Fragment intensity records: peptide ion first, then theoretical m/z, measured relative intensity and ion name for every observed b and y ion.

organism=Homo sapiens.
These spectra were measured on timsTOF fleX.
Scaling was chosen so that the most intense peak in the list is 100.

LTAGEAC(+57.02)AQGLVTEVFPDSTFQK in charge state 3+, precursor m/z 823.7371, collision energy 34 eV
(472.240,52) [b5]; (485.237,71) [y8^2]; (610.320,30) [y5]; (649.817,92) [y11^2]; (703.308,24) [b7]; (725.346,94) [y6];
(774.345,62) [b8]; (822.399,67) [y7]; (902.404,57) [b9]; (959.425,65) [b10]; (969.468,100) [y8]; (1068.536,73) [y9];
(1072.509,46) [b11]; (1092.518,89) [y20^2]; (1171.578,58) [b12]; (1298.626,16) [y11]; (1397.695,27) [y12]

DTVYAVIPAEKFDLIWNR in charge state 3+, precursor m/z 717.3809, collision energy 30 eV
(316.150,60) [b3]; (475.241,38) [y3]; (550.251,60) [b5]; (649.319,95) [b6]; (694.870,100) [y11^2]; (751.412,80) [y12^2];
(800.946,98) [y13^2]; (836.464,80) [y14^2]; (917.996,98) [y15^2]; (1388.732,29) [y11]; (1449.726,34) [b13]

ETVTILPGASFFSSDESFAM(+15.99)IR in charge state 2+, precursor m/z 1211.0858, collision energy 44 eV
(431.214,53) [b4]; (435.238,74) [y3]; (544.298,77) [b5]; (653.344,64) [y5]; (657.382,100) [b6]; (740.376,40) [y6];
(811.456,54) [b8]; (869.419,46) [y7]; (882.493,47) [b9]; (969.525,9) [b10]; (984.445,51) [y8]; (1116.594,85) [b11];
(1158.510,25) [y10]; (1305.578,25) [y11]

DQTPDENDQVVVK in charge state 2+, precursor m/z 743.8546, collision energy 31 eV
(345.140,69) [b3]; (345.250,57) [y3]; (444.318,66) [y4]; (557.220,42) [b5]; (572.377,58) [y5]; (686.263,56) [b6];
(687.404,81) [y6]; (801.446,91) [y7]; (915.333,73) [b8]; (930.489,40) [y8]; (1045.516,40) [y9]; (1142.460,100) [b10];
(1142.569,55) [y10]; (1241.528,36) [b11]; (1243.616,66) [y11]; (1340.596,12) [b12]

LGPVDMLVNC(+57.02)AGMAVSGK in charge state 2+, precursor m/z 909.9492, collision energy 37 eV
(390.235,64) [y4]; (482.261,74) [b5]; (613.301,100) [b6]; (649.334,91) [y7]; (726.385,61) [b7]; (880.402,79) [y9];
(939.497,76) [b9]; (994.444,73) [y10]; (1093.513,65) [y11]; (1206.597,64) [y12]; (1452.664,59) [y14]

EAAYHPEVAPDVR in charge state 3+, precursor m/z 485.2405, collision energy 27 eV
(274.187,37) [y2]; (389.214,65) [y3]; (441.738,100) [y8^2]; (486.267,97) [y4]; (510.267,51) [y9^2]; (557.304,46) [y5];
(572.246,29) [b5]; (591.799,52) [y10^2]; (627.317,81) [y11^2]; (656.373,37) [y6]; (662.836,47) [y12^2]; (669.299,16) [b6];
(785.415,26) [y7]; (798.342,12) [b7]; (882.468,94) [y8]; (1019.527,8) [y9]

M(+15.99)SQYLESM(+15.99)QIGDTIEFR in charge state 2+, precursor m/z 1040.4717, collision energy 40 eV
(322.187,32) [y2]; (363.133,72) [b3]; (451.230,72) [y3]; (526.197,35) [b4]; (564.314,100) [y4]; (639.281,68) [b5];
(665.362,72) [y5]; (768.323,76) [b6]; (780.389,57) [y6]; (837.410,72) [y7]; (855.355,59) [b7]; (950.494,34) [y8];
(1002.391,51) [b8]; (1078.553,46) [y9]; (1130.449,14) [b9]; (1243.533,12) [b10]; (1300.555,34) [b11]; (1312.620,45) [y11];
(1415.582,46) [b12]

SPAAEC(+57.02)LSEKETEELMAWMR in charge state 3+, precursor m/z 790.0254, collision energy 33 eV
(256.129,60) [b3]; (306.159,60) [y2]; (327.166,30) [b4]; (456.209,56) [b5]; (492.239,68) [y3]; (537.250,38) [b10^2];
(563.276,42) [y4]; (601.772,50) [b11^2]; (616.240,32) [b6]; (652.295,77) [b12^2]; (694.316,100) [y5]; (712.339,88) [y11^2];
(716.817,56) [b13^2]; (729.324,62) [b7]; (776.860,47) [y12^2]; (781.338,50) [b14^2]; (807.400,38) [y6]; (816.356,65) [b8];
(820.376,40) [y13^2]; (837.880,71) [b15^2]; (876.918,59) [y14^2]; (903.400,69) [b16^2]; (936.443,19) [y7]; (938.919,68) [b17^2];
(945.398,51) [b9]; (956.934,58) [y15^2]; (1021.455,45) [y16^2]; (1031.958,71) [b18^2]; (1056.974,15) [y17^2]; (1065.486,39) [y8];
(1092.492,70) [y18^2]; (1166.533,38) [y9]; (1295.576,9) [y10]

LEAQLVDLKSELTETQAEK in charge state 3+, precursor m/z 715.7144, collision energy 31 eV
(243.134,21) [b2]; (314.171,25) [b3]; (403.698,31) [y7^2]; (442.230,32) [b4]; (555.314,12) [b5]; (576.299,23) [y5];
(632.325,19) [y11^2]; (654.382,31) [b6]; (670.377,40) [b12^2]; (688.867,21) [y12^2]; (705.341,22) [y6]; (746.380,49) [y13^2];
(769.409,35) [b7]; (785.422,11) [b14^2]; (795.915,23) [y14^2]; (806.389,11) [y7]; (852.457,100) [y15^2]; (916.486,20) [y16^2];
(919.473,7) [y8]; (935.494,16) [b17^2]; (952.005,36) [y17^2]; (1016.526,33) [y18^2]; (1135.548,13) [y10]

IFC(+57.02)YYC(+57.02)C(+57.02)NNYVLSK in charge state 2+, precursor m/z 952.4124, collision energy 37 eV
(347.229,56) [y3]; (421.190,12) [b3]; (446.297,32) [y4]; (584.254,100) [b4]; (837.446,47) [y7]; (1157.508,60) [y9]

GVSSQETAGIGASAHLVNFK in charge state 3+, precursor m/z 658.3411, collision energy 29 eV
(331.161,24) [b4]; (379.221,63) [y6^2]; (408.224,47) [y3]; (414.740,49) [y7^2]; (458.256,44) [y8^2]; (459.220,41) [b5];
(493.775,38) [y9^2]; (507.293,60) [y4]; (522.285,70) [y10^2]; (578.827,29) [y11^2]; (588.262,38) [b6]; (607.338,56) [y12^2];
(642.857,46) [y13^2]; (693.380,75) [y14^2]; (757.436,40) [y6]; (757.902,88) [y15^2]; (760.347,7) [b8]; (821.931,26) [y16^2];
(828.473,46) [y7]; (865.447,65) [y17^2]; (908.963,100) [y18^2]; (915.505,7) [y8]; (930.453,39) [b10]; (986.542,24) [y9];
(1043.563,43) [y10]; (1058.511,17) [b12]; (1213.669,15) [y12]; (1284.706,14) [y13]; (1385.754,30) [y14]

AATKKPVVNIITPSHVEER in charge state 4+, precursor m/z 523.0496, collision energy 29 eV
(372.224,46) [b4]; (427.212,100) [y7^2]; (433.204,13) [y3]; (477.736,72) [y8^2]; (532.273,31) [y4]; (534.278,77) [y9^2];
(597.372,28) [b6]; (647.841,82) [y11^2]; (669.331,34) [y5]; (756.363,49) [y6]; (853.416,32) [y7]; (954.464,25) [y8];
(1067.548,43) [y9]

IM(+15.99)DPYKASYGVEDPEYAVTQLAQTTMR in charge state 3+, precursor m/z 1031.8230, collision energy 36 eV
(508.255,56) [y4]; (636.313,26) [y5]; (707.350,27) [y6]; (820.435,47) [y7]; (862.420,100) [y15^2]; (937.911,89) [b16^2];
(948.493,69) [y8]; (973.430,71) [b17^2]; (1022.964,87) [b18^2]; (1049.541,46) [y9]; (1148.609,33) [y10]; (1194.059,66) [b21^2];
(1460.175,84) [b26^2]